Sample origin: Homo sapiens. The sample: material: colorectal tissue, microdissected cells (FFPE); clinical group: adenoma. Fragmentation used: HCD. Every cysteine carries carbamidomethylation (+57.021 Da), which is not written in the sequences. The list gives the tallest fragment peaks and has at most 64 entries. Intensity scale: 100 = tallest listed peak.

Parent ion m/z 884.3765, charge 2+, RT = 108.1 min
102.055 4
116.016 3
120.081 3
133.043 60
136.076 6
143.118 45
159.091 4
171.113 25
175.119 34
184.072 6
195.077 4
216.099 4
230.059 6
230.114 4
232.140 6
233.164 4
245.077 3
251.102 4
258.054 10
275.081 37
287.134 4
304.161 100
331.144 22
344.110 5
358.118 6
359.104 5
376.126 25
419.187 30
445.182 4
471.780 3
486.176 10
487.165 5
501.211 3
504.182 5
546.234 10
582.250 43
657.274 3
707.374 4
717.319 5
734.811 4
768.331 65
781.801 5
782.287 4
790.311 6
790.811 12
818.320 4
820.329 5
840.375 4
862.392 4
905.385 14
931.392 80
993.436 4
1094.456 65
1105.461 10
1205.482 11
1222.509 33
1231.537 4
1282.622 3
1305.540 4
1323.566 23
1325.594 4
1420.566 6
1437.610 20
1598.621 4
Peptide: AVCNTQYYWYDER (almost certain)
Formula: C79H106N20O25S; Calculated monoisotopic mass: 1766.7359 Da; Share of listed intensity explained: 84%; Bonds covered: 11 of 12; Residues whose order the peaks leave open: A1-V2
Fragment assignments: [(102.055, "imm(E)"), (133.043, "imm(C(cam))"), (136.076, "imm(Y)"), (143.118, "a2"), (159.091, "imm(W)"), (171.113, "b2"), (175.119, "y1"), (216.099, "internal NT"), (230.114, "internal TQ"), (245.077, "internal DE"), (275.081, "internal CN"), (287.134, "y2-NH3"), (304.161, "y2"), (331.144, "b3"), (358.118, "internal CNT-H2O"), (376.126, "internal CNT"), (419.187, "y3"), (445.182, "b4"), (504.182, "internal CNTQ"), (546.234, "b5"), (582.250, "y4"), (768.331, "y5"), (790.311, "y11-H2O^2"), (790.811, "y11-NH3^2"), (820.329, "b7-NH3"), (931.392, "y6"), (1094.456, "y7"), (1205.482, "y8-NH3"), (1222.509, "y8"), (1305.540, "y9-H2O"), (1323.566, "y9"), (1420.566, "y10-NH3"), (1437.610, "y10")]